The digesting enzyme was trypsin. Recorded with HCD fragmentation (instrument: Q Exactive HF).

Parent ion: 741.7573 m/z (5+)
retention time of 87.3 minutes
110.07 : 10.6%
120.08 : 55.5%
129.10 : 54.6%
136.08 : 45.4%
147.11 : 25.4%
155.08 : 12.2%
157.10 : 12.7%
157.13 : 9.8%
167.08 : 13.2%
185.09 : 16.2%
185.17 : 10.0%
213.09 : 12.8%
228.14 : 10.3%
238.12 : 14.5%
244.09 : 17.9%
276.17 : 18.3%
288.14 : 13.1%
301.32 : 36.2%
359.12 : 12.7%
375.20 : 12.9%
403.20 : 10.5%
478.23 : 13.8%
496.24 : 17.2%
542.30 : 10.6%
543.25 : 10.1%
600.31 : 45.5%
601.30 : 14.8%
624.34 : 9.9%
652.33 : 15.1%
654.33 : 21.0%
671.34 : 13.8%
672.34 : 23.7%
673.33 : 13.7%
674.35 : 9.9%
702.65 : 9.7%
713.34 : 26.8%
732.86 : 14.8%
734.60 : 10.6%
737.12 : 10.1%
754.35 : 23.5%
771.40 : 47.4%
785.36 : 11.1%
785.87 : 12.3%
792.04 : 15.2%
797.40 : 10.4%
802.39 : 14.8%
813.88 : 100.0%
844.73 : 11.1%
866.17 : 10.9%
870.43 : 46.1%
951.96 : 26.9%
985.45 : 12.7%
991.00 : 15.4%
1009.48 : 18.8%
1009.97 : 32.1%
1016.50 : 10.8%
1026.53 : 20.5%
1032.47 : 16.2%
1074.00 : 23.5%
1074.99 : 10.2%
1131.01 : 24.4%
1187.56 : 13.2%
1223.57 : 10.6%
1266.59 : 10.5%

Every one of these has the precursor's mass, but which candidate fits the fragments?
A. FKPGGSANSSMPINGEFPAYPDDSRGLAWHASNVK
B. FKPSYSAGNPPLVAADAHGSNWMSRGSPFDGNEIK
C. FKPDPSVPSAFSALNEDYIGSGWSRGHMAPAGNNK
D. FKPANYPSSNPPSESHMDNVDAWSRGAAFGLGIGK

Result: C, FKPDPSVPSAFSALNEDYIGSGWSRGHMAPAGNNK.

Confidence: almost certain
Peak labels: 147.11 (y1) | 375.20 (y3) | 600.31 (y6) | 671.34 (y7) | 802.39 (y8) | 713.34 (y13++) | 785.36 (y15++) | 813.88 (y16++) | 870.43 (y17++) | 951.96 (y18++) | 1009.48 (y19++) | 1074.00 (y20++) | 1131.01 (y21++) | 754.35 (y21+++) | 1187.56 (y22++) | 792.04 (y22+++) | 1266.59 (y24++) | 844.73 (y24+++) | 276.17 (b2) | 672.34 (b6) | 771.40 (b7) | 1026.53 (b10) | 129.10 (y1-H2O) | 732.86 (y14-H2O++) | 654.33 (b6-H2O) | 157.10 (int PS-CO) | 167.08 (int PS-H2O) | 185.09 (int PS) | 213.09 (int PD) | 228.14 (int LN) | 244.09 (int NE) | 359.12 (int NED) | 403.20 (int PSAF) | 496.24 (int PDPSV) | 110.07 (Imm-H) | 120.08 (Imm-F) | 136.08 (Imm-Y)